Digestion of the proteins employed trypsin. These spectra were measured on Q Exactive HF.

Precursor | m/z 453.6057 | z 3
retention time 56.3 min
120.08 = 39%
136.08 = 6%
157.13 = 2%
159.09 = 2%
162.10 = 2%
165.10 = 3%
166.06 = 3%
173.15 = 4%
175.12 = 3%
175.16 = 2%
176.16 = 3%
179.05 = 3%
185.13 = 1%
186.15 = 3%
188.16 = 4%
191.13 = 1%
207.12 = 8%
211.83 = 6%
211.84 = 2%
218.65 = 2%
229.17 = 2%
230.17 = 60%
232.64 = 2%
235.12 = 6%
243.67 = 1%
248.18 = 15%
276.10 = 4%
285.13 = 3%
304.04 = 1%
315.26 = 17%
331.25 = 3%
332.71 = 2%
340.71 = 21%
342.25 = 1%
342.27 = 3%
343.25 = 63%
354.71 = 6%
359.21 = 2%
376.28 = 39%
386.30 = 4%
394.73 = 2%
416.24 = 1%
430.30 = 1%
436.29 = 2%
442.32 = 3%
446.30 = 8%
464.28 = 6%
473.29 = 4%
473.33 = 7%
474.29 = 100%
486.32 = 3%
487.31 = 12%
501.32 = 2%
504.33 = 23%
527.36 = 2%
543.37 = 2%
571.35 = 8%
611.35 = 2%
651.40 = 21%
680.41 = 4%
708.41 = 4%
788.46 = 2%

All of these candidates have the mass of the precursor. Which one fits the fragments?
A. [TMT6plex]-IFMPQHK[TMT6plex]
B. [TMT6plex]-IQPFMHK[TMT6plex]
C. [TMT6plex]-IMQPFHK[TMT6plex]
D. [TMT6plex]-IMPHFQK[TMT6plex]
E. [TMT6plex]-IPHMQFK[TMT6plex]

D

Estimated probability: 99%
Matched peaks:
376.28 → y1
504.33 → y2
651.40 → y3
788.46 → y4
394.73 → y4^2
343.25 → b1
474.29 → b2
571.35 → b3
708.41 → b4
354.71 → b4^2
486.32 → y2-H2O
487.31 → y2-NH3
315.26 → a1
446.30 → a2
680.41 → a4
207.12 → internal PH-CO
235.12 → internal PH
285.13 → internal HF
120.08 → F immonium
230.17 → whole tag